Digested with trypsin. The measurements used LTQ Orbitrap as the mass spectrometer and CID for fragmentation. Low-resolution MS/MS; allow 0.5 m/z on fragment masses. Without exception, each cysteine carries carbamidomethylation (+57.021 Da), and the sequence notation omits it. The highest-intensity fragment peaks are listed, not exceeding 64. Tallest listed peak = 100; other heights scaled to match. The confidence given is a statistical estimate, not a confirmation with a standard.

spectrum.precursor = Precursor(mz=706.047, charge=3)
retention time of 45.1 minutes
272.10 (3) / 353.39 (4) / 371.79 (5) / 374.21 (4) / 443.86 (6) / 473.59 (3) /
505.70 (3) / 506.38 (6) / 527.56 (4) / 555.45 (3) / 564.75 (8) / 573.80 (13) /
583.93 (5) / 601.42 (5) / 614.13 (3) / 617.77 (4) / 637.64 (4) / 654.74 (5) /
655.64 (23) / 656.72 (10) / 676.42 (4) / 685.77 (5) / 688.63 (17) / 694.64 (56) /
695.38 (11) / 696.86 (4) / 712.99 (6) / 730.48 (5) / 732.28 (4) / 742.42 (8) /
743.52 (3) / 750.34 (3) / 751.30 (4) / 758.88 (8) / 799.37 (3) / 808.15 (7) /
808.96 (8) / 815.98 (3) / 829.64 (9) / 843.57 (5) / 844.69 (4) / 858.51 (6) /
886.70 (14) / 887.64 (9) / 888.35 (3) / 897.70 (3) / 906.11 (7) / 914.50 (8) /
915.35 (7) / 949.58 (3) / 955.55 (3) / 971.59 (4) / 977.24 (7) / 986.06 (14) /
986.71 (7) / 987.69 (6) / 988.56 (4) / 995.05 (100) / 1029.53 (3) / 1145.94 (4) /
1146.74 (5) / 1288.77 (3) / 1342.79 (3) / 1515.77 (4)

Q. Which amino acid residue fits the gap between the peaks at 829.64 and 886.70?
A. Gap of 57.06 observed, consistent with residue mass 57.02 for glycine (G).

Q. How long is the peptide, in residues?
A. Residues: 20.

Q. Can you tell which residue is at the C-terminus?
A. Lysine (K)

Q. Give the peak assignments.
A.
* 573.80 = y12++
* 601.42 = b5+
* 655.64 = y6+
* 656.72 = y6+ 13C
* 730.48 = b6+
* 808.15 = y16++
* 829.64 = y8+
* 843.57 = b7+
* 886.70 = y9+
* 887.64 = y9+ 13C
* 914.50 = y18++
* 971.59 = b8+
* 1145.94 = y12+

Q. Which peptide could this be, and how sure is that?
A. KCNVVELQGTTGSSPAIARK, firm

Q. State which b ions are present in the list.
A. b5, b6, b7 and b8.

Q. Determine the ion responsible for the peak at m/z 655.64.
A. The identity of the m/z 655.64 peak is y6+: the last 6 residues (PAIARK), charge 1+.